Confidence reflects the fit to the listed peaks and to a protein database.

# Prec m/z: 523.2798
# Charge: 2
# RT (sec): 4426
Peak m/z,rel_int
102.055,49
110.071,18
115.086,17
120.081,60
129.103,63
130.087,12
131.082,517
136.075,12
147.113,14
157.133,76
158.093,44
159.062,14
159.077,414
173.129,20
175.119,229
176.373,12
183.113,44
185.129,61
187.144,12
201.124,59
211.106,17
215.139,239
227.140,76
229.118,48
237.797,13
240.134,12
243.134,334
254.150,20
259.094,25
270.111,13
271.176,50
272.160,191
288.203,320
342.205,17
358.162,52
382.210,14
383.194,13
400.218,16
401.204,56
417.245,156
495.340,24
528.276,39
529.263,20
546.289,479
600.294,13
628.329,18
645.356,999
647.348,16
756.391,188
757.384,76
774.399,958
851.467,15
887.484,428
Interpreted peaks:
| m/z | ion |
|---|---|
| 175.119 | y1 |
| 288.203 | y2 |
| 417.245 | y3 |
| 546.289 | y4 |
| 645.356 | y5 |
| 774.399 | y6 |
| 887.484 | y7 |
| 159.077 | b2 |
| 272.160 | b3 |
| 401.204 | b4 |
| 158.093 | y1-NH3 |
| 271.176 | y2-NH3 |
| 400.218 | y3-NH3 |
| 528.276 | y4-H2O |
| 529.263 | y4-NH3 |
| 628.329 | y5-NH3 |
| 756.391 | y6-H2O |
| 254.150 | b3-H2O |
| 383.194 | b4-H2O |
| 131.082 | a2 |
| 157.133 | int. AL-CO |
| 185.129 | int. AL |
| 201.124 | int. EV-CO |
| 211.106 | int. EV-H2O |
| 215.139 | int. LE-CO |
| 229.118 | int. EV |
| 243.134 | int. LE |
| 259.094 | int. EE |
| 342.205 | int. LEV |
| 358.162 | int. EVE |
| 102.055 | imm(E) |
Possible sequences:
1) SALEVEEIR - almost certain, 99%
Residues whose order the peaks leave open: S1-A2

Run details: Protease used: trypsin. Run on Q Exactive.